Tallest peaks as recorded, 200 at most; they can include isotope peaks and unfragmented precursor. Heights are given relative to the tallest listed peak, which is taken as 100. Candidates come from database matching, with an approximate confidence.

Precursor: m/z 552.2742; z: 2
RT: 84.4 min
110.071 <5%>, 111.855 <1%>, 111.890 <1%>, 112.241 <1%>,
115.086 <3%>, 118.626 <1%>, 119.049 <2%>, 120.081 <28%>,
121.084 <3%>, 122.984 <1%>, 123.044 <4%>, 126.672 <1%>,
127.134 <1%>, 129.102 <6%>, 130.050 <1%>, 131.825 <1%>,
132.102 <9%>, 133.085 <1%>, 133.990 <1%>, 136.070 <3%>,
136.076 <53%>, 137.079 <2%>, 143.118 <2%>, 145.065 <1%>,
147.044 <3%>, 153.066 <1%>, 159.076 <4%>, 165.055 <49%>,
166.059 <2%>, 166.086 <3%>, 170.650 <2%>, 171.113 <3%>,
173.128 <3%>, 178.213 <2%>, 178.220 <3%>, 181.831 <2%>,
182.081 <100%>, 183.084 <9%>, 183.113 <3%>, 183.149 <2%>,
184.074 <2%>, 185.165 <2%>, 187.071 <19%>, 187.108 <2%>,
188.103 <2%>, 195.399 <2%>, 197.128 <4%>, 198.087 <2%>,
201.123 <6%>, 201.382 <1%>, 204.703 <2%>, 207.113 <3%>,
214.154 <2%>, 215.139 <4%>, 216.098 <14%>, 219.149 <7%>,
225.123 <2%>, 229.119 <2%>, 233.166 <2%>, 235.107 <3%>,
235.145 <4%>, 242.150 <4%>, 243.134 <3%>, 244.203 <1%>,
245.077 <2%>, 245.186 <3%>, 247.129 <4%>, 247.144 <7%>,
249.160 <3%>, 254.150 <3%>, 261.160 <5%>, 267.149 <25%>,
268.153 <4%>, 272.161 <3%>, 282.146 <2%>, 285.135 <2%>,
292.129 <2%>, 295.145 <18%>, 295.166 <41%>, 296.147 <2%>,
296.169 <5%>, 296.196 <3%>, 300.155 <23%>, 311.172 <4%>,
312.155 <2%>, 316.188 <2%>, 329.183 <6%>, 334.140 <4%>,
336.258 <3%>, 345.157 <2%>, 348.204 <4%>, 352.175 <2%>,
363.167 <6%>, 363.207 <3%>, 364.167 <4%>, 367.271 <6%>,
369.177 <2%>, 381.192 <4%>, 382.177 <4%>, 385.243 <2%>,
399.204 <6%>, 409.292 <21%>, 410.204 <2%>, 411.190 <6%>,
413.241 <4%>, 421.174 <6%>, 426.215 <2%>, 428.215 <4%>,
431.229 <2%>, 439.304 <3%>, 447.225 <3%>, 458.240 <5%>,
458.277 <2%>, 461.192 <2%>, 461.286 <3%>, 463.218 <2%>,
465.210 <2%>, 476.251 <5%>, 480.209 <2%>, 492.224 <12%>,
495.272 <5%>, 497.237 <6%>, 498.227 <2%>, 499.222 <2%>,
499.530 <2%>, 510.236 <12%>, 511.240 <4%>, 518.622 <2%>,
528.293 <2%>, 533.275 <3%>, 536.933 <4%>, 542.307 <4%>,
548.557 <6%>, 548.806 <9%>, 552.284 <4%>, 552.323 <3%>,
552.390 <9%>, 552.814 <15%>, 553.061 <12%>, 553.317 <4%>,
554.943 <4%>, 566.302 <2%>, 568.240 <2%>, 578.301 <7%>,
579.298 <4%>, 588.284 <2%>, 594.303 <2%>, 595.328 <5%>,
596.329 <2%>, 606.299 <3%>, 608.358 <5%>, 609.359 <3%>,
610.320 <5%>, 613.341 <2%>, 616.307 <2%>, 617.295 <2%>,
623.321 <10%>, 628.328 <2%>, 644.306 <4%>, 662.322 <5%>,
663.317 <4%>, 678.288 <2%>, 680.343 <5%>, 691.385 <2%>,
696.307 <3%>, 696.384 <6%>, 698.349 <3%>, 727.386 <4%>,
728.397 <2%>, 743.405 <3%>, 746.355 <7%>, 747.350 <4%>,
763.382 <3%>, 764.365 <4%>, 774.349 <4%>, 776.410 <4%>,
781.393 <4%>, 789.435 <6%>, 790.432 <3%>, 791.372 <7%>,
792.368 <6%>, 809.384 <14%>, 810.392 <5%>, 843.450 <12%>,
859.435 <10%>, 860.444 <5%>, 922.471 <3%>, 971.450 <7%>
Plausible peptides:
  FFSQIGELY, very strong
Modified residues: none; Molecular formula: C54H74N10O15; Calculated monoisotopic mass: 1102.5335 Da; Mass error: +0.3 ppm; Intensity explained: 48%; Bonds covered: 7 of 8; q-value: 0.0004; Protein: Protein NipSnap homolog 1 (NIPSNAP1, Q9BPW8); Taxon: Homo sapiens; Precursor neutral mass: 1102.534 Da; Stretches of unproven order: none
Assigned peaks:
182.081 → y1
295.166 → y2
295.145 → b2
382.177 → b3
510.236 → b4
623.321 → b5
680.343 → b6
809.384 → b7
922.471 → b8
463.218 → y4-H2O
492.224 → b4-H2O
606.299 → b5-NH3
663.317 → b6-NH3
791.372 → b7-H2O
267.149 → a2
595.328 → a5
781.393 → a7
143.118 → IG-CO internal
159.076 → GE-CO internal
171.113 → IG internal
187.071 → GE internal
188.103 → SQ-CO internal
198.087 → SQ-H2O internal
207.113 → FS-CO internal
214.154 → QI-CO internal
215.139 → EL-CO internal
216.098 → SQ internal
225.123 → EL-H2O internal
235.107 → FS internal
242.150 → QI internal
243.134 → EL internal
282.146 → IGE-H2O internal
300.155 → IGE internal
311.172 → SQI-H2O internal
329.183 → SQI internal
345.157 → FSQ-H2O internal
363.167 → FSQ internal
413.241 → IGEL internal
428.215 → QIGE internal
476.251 → FSQI internal
120.081 → immonium F
136.076 → immonium Y
121.084 → immonium F 13C
137.079 → immonium Y 13C
183.084 → y1 13C
268.153 → a2 13C
296.147 → b2 13C
296.169 → y2 13C
511.240 → b4 13C
596.329 → a5 13C
810.392 → b7 13C

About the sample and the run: Sample source (organism): Homo sapiens. Sample details: extract: HLA-I bound peptides (immunoprecipitation). Was there a digestion step? No, the peptides were measured without protease treatment. Acquisition details: instrument Orbitrap Fusion Lumos, fragmentation HCD.